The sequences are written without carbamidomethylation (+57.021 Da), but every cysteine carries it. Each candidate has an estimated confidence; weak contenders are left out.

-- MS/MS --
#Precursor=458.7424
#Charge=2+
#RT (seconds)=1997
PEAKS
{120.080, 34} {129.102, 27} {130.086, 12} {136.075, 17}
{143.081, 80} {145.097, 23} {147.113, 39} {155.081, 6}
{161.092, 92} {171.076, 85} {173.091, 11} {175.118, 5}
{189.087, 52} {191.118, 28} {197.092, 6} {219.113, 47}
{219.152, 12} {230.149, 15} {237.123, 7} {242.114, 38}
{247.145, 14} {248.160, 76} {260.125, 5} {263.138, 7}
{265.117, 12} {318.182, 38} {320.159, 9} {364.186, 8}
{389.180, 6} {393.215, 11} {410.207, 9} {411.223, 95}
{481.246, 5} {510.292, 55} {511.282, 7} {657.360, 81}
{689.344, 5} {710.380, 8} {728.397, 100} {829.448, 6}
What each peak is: y(1) = 147.113, y(2) = 248.160, y(3) = 411.223, y(4) = 510.292, y(5) = 657.360, y(6) = 728.397, y(7) = 829.448, b(2) = 189.087, b(3) = 260.125, y(1)-18 = 129.102, y(1)-17 = 130.086, y(2)-18 = 230.149, y(3)-18 = 393.215, y(6)-18 = 710.380, b(2)-18 = 171.076, b(3)-18 = 242.114, b(4)-18 = 389.180, a(2) = 161.092, internal TA-28 = 145.097, internal TA-18 = 155.081, internal TA = 173.091, internal AF-28 = 191.118, internal AF = 219.113, internal YT-28 = 237.123, internal FV = 247.145, internal VY = 263.138, internal YT = 265.117, internal AFV = 318.182, internal TAF = 320.159, internal VYT = 364.186, internal FVY = 410.207, internal AFVY = 481.246, imm F = 120.080, imm Y = 136.075
Top hit: STAFVYTK [secure, 99%]
Formula: C43H65N9O13
Matched intensity: 90%
Cleavages seen: 7 of 7
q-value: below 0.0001
Protein: Apolipoprotein B-100 (APOB, P04114)
Position in protein: 3705-3712
Organism: Homo sapiens
Measured neutral mass: 915.470 Da
Cleavage: one end was not made by the enzyme

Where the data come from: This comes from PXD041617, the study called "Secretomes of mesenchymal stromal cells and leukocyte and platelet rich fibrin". Sample species: Homo sapiens. Conditioned media (48 h supplement-free culture or L-PRF), 3 kDa ultrafiltration, BCA assay, 10 µg protein trypsin digested; 0.5 µg peptides on Ultimate 3000 nano-LC with Orbitrap Exploris 480, label-free quantitation. Sample conditions: material: L-PRF conditioned medium; extract: conditioned medium, 3 kDa ultrafiltration. The digestion used trypsin. Fragment ions were generated by HCD.